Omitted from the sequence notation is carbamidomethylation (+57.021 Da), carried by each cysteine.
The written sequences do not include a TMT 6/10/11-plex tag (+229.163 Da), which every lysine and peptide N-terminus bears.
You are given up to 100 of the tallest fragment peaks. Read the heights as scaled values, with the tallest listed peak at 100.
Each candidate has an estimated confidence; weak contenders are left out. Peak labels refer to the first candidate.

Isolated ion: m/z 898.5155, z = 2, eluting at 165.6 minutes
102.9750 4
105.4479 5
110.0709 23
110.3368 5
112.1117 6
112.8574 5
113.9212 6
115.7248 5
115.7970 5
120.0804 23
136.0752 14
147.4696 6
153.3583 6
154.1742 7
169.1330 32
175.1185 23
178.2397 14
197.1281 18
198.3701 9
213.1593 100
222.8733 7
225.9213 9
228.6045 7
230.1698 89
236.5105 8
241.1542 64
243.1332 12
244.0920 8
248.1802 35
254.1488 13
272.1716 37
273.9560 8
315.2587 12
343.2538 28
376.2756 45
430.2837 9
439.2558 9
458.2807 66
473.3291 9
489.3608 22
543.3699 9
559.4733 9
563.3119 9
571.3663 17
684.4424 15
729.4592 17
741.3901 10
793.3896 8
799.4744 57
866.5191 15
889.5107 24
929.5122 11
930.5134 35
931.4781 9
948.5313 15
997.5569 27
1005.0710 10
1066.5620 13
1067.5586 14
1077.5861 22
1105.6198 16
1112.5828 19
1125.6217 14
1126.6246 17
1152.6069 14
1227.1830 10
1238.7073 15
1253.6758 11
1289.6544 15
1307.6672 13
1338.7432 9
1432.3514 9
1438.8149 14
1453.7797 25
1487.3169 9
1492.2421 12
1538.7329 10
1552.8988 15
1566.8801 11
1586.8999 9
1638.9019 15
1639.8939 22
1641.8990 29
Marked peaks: 376.28 -> y1 | 489.36 -> y2 | 866.52 -> y5 | 997.56 -> y6 | 1112.58 -> y7 | 1338.74 -> y9 | 1453.78 -> y10 | 343.25 -> b1 | 458.28 -> b2 | 571.37 -> b3 | 684.44 -> b4 | 799.47 -> b5 | 930.51 -> b6 | 1077.59 -> b7 | 1307.67 -> b9 | 1289.65 -> b9-H2O | 315.26 -> a1 | 430.28 -> a2 | 543.37 -> a3 | 889.51 -> parent-H2O(2+) | 120.08 -> immonium F | 230.17 -> intact tag
Rank 1: LDILDMFTEIK (confidence 99%)
Formula: C77[13C]8H140N14[15N]2O23S
Precursor mass error: -2.4 ppm
Intensity explained: 40%
Cleavages seen: 9 of 10
Protein match: Adenylosuccinate synthetase isozyme 2 (ADSS2, A0ABI7WL55)
Location: 363-373
Protein's organism: Felis catus
Observed mass: 1795.016 Da

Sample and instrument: Origin (species): Felis catus. Conditions of this sample: material: kidney medulla. Digested with trypsin. The instrument in this experiment was Orbitrap Fusion Lumos.